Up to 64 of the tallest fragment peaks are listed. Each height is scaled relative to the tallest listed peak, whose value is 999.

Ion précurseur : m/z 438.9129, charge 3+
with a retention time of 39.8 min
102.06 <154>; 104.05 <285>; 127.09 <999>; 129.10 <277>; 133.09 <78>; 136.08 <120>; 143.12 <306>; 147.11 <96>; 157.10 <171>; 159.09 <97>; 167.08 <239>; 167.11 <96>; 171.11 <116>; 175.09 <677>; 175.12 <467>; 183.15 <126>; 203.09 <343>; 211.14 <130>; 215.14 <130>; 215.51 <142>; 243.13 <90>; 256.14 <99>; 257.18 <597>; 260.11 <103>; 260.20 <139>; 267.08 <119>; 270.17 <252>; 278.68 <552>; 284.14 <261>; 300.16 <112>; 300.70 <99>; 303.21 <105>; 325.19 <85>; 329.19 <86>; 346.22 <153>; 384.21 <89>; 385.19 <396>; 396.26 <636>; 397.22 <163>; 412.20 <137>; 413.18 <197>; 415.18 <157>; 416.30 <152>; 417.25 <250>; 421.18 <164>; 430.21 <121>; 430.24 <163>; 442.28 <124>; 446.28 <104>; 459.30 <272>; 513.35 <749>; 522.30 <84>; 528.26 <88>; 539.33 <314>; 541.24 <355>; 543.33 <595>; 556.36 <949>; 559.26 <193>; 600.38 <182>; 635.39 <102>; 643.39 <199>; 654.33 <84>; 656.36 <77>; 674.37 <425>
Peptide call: QMGIELSPLK[Carbamyl]R (good)
Monoisotopic mass: 1313.7126 Da
Precursor error: +3.3 ppm
Bond coverage: 8 of 10
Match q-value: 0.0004
From protein: Uncharacterized oxidoreductase MexAM1_META1p0182 (NITINOP_0161, A0A0S4KL23)
Location: 198-208
Protein's organism: Candidatus Nitrospira
Precursor neutral mass: 1313.717 Da
Fragment ions: 102.06: immonium E, 104.05: immonium M, 175.12: y1, 260.11: b2, 270.17: y4-NH3++, 278.68: y4++, 300.16: int(GIE), 329.19: y2-NH3, 346.22: y2, 412.20: b4-H2O, 413.18: b4-NH3, 430.21: b4, 442.28: y3-NH3, 459.30: y3, 539.33: y4-NH3, 541.24: b5-H2O, 556.36: y4, 559.26: b5, 643.39: y5, 654.33: b6-H2O

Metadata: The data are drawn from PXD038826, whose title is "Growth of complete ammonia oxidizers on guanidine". The sample was prepared from Candidatus Nitrospira inopinata. Proteins were digested with trypsin. Run on Q Exactive HF, fragmented with HCD.